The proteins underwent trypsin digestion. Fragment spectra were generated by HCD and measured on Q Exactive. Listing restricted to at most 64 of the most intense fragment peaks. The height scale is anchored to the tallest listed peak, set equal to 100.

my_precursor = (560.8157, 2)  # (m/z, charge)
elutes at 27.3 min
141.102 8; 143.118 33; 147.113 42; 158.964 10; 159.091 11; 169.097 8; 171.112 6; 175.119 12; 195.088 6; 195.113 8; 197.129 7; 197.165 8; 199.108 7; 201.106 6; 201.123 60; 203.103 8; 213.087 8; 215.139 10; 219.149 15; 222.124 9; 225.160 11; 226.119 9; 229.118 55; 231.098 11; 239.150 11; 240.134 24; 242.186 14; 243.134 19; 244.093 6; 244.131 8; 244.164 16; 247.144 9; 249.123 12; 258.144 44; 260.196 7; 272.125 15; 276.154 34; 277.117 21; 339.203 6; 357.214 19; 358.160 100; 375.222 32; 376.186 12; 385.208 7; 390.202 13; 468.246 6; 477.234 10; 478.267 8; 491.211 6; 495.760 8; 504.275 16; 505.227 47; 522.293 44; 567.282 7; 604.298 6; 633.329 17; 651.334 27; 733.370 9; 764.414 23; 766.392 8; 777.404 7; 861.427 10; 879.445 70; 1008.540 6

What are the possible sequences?
  LKDIEFVEK: confident, 99%

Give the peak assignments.
147.113: y1
225.160: b2-NH3
242.186: b2
258.144: y2-H2O
276.154: y2
339.203: b3-H2O
357.214: b3
358.160: DIE internal
375.222: y3
376.186: EFV internal
390.202: IEF internal
495.760: y8-NH3++
504.275: y8++
505.227: DIEF internal
522.293: y4
633.329: y5-H2O
651.334: y5
764.414: y6
861.427: y7-H2O
879.445: y7

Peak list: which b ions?
b2 and b3.

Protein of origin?
Obg-like ATPase 1 (MMYC01_206335, A0A175W112), residues 153 to 161.